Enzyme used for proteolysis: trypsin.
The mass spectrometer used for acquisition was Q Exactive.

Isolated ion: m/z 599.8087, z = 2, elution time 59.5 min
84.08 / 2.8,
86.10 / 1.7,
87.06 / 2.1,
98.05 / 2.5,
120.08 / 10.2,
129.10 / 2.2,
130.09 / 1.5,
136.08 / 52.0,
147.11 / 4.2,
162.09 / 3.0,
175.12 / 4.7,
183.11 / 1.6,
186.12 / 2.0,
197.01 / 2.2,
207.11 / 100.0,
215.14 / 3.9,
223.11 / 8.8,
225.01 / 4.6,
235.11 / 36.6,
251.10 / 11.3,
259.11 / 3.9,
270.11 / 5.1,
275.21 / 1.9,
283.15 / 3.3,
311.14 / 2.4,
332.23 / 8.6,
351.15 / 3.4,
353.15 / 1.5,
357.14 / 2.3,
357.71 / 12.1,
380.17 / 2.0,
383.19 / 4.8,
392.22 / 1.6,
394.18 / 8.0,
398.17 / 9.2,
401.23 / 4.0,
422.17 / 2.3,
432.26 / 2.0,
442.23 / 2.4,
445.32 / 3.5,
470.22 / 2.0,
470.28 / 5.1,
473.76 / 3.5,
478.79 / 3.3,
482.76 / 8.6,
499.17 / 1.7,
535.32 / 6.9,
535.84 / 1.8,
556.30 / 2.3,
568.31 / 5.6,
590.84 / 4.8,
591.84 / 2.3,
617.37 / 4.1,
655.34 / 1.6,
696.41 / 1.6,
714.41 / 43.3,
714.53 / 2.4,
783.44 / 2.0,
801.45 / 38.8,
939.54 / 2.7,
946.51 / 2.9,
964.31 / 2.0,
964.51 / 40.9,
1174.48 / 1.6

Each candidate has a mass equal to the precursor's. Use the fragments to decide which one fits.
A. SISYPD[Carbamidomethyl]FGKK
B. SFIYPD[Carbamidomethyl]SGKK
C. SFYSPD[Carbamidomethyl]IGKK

SFYSPD[Carbamidomethyl]IGKK, candidate C.

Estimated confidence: very likely, 90%
Peak annotations: {"147.11": "y1", "275.21": "y2", "332.23": "y3", "445.32": "y4", "617.37": "y5", "714.41": "y6", "357.71": "y6 2+", "801.45": "y7", "401.23": "y7 2+", "964.51": "y8", "482.76": "y8 2+", "556.30": "y9 2+", "235.11": "b2", "398.17": "b3", "129.10": "y1-H2O", "130.09": "y1-NH3", "696.41": "y6-H2O", "783.44": "y7-H2O", "392.22": "y7-H2O 2+", "946.51": "y8-H2O", "473.76": "y8-H2O 2+", "207.11": "a2", "186.12": "internal-GK", "223.11": "internal-YS-CO", "251.10": "internal-YS", "270.11": "internal-PD[Carbamidomethyl]", "283.15": "internal-FY-CO", "311.14": "internal-FY", "357.14": "internal-SPD[Carbamidomethyl]", "383.19": "internal-PD[Carbamidomethyl]I", "568.31": "internal-PD[Carbamidomethyl]IGK", "84.08": "Imm-K-NH3", "86.10": "Imm-L/I", "120.08": "Imm-F", "136.08": "Imm-Y"}